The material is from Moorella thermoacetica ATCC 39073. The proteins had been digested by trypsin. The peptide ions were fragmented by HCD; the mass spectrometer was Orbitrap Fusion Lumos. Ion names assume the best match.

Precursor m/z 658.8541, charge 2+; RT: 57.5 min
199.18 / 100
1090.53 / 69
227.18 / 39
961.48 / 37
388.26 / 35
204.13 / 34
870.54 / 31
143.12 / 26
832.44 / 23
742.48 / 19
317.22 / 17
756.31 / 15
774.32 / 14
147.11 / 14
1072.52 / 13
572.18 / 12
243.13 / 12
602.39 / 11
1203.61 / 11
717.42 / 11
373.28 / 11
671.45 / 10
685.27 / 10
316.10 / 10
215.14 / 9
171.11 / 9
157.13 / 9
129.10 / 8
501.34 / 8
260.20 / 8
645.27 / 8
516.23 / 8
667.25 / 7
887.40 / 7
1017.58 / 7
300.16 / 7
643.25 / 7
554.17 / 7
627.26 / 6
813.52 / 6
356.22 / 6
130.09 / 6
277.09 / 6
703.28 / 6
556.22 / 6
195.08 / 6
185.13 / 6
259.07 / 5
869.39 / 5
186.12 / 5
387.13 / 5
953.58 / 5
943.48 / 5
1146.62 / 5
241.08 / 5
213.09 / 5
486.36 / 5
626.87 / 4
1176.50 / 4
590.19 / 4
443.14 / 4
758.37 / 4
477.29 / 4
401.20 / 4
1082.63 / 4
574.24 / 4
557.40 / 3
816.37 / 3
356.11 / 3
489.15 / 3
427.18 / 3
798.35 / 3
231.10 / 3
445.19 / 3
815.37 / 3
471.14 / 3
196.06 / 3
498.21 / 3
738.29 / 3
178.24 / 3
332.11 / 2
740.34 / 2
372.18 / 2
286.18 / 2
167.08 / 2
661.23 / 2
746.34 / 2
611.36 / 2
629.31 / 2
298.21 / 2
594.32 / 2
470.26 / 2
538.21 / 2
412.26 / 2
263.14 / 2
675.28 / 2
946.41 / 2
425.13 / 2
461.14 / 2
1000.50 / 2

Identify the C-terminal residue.
It is lysine (K).

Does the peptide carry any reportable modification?
No modification to report.

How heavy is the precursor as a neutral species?
1315.694 Da, calculated as (m/z − 1.00728) × 2.

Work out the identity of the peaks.
199.18 a2, 1090.53 y10, 227.18 b2, 961.48 y9, 388.26 y4, 204.13 y2, 143.12 int(IG-CO), 832.44 y8, 317.22 y3, 147.11 y1, 1072.52 y10-H2O, 243.13 int(LE), 602.39 y6, 1203.61 y11, 717.42 y7, 215.14 int(TI), 171.11 int(IG), 157.13 int(IA-CO), 129.10 y1-H2O, 501.34 y5, 356.22 b3, 130.09 y1-NH3, 185.13 int(IA), 186.12 y2-H2O, 943.48 y9-H2O, 401.20 int(DTIA), 816.37 b7, 489.15 int(EEDD), 798.35 b7-H2O, 445.19 int(DDTI), 332.11 int(DDT), 372.18 int(LEE), 286.18 int(TIA), 298.21 int(IAI)

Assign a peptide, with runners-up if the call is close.
  LLEEDDTIAIGK | 99%

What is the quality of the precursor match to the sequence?
The expected m/z is 658.8508, making the error +5.0 ppm.

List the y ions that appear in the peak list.
y1, y2, y3, y4, y5, y6, y7, y8, y9, y10 and y11.

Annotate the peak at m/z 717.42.
m/z 717.42: y7, the last 7 residues (DTIAIGK), charge 1+.

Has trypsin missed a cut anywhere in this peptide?
None present.